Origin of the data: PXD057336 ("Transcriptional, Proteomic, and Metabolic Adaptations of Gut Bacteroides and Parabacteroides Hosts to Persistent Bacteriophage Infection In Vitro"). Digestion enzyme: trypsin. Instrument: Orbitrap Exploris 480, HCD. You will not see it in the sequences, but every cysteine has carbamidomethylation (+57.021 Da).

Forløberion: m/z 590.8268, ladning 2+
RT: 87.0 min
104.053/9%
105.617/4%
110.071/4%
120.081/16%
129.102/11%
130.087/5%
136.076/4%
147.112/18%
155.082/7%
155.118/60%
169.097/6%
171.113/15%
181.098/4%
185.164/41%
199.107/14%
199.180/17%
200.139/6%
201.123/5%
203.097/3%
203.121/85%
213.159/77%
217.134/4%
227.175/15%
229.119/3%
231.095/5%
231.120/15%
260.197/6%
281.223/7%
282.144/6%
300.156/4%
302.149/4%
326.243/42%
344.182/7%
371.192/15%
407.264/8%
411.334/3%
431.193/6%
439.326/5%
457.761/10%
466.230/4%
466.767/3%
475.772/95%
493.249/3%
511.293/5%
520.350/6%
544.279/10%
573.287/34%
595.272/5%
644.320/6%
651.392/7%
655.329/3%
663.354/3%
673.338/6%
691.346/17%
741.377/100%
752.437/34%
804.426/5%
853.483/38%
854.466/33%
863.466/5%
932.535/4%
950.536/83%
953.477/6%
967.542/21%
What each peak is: y1 at 147.112 | y2 at 260.197 | y3 at 407.264 | y4 at 520.350 | y5 at 651.392 | y6 at 752.437 | y7 at 853.483 | y8 at 950.536 | y8++ at 475.772 | y1-H2O at 129.102 | y1-NH3 at 130.087 | y8-H2O at 932.535 | y8-H2O++ at 466.767 | a2 at 203.121 | internal PTT-H2O at 282.144 | internal PTT at 300.156 | internal MPTT at 431.193 | internal TMLF at 493.249 | internal PTTML at 544.279 | internal PTTMLF at 691.346 | imm M at 104.053 | imm F at 120.081
Possible sequences:
1. VMPTTMLFIK, probability 0.99
Modifications: none | Chemical formula: C55H93N11O13S2 | Precursor error: -0.4 ppm | Bonds covered: 8 of 9 | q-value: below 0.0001 | Order not fixed by the main ion series: V1-M2
Apparently also in the isolation window: VLILPAPAEEK (2+, m/z 590.35): b2 at 213.159 | b3 at 326.243 | b4 at 439.326 | y5 at 573.287 | y6 at 644.320 | y7 at 741.377 | y8 at 854.466 | y9 at 967.542